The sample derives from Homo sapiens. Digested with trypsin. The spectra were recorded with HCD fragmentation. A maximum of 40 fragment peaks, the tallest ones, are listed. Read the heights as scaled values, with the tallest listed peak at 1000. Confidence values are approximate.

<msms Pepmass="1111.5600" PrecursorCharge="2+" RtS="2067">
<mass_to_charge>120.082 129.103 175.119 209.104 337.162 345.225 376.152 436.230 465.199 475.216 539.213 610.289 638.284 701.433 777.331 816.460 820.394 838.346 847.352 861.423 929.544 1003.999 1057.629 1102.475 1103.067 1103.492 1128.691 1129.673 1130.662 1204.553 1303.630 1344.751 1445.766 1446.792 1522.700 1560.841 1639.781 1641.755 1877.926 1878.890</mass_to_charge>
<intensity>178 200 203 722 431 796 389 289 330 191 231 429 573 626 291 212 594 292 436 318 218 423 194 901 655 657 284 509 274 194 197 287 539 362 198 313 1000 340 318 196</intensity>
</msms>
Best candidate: SKWEMDTSEAKLDKLDGLR (high, 99%)
Modifications: none; Chemical formula: C95H156N26O33S; Mass error: +0.3 ppm; Share of listed intensity explained: 26%; Bond coverage: 9 of 18; Species: Homo sapiens; Precursor neutral mass: 2221.105 Da
Peaks accounted for: y1 at 175.119 | y3 at 345.225 | y6 at 701.433 | y7 at 816.460 | y8 at 929.544 | y12 at 1344.751 | y14 at 1560.841 | y17^2+ at 1003.999 | b6 at 777.331 | b9-NH3^2+ at 539.213 | b11-H2O^2+ at 638.284